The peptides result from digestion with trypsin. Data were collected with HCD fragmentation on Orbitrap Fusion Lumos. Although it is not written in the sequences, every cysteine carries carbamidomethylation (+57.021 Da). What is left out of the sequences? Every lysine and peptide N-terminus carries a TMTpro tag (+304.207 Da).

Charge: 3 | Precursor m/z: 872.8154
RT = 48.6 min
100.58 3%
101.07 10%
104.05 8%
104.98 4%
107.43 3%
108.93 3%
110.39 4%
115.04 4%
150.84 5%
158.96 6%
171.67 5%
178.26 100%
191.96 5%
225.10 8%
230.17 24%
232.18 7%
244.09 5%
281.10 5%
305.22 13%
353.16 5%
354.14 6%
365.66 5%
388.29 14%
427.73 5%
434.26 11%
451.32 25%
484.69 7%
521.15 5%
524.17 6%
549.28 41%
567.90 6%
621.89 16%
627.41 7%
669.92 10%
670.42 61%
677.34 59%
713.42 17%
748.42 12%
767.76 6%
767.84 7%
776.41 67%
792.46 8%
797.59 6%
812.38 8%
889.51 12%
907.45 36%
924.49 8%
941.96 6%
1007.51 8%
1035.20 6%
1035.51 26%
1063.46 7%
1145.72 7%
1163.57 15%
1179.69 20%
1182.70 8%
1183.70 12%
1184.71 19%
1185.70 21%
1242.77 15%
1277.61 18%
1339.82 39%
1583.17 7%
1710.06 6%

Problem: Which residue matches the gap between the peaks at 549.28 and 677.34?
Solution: Peak-to-peak difference 128.06; matches glutamine (Q), residue mass 128.06.

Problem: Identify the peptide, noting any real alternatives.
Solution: {"EDQVMQQNPPKFDK": 0.99}

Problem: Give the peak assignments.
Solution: 451.32: y1 | 713.42: y3 | 1145.72: y4 | 1242.77: y5 | 621.89: y5++ | 1339.82: y6 | 670.42: y6++ | 434.26: b1 | 549.28: b2 | 677.34: b3 | 776.41: b4 | 907.45: b5 | 1035.51: b6 | 1163.57: b7 | 1277.61: b8 | 748.42: a4 | 1007.51: a6 | 244.09: int. DQ | 627.41: int. PPK | 792.46: int. PKFD | 889.51: int. PPKFD | 101.07: Q immonium | 104.05: M immonium | 305.22: cleaved tag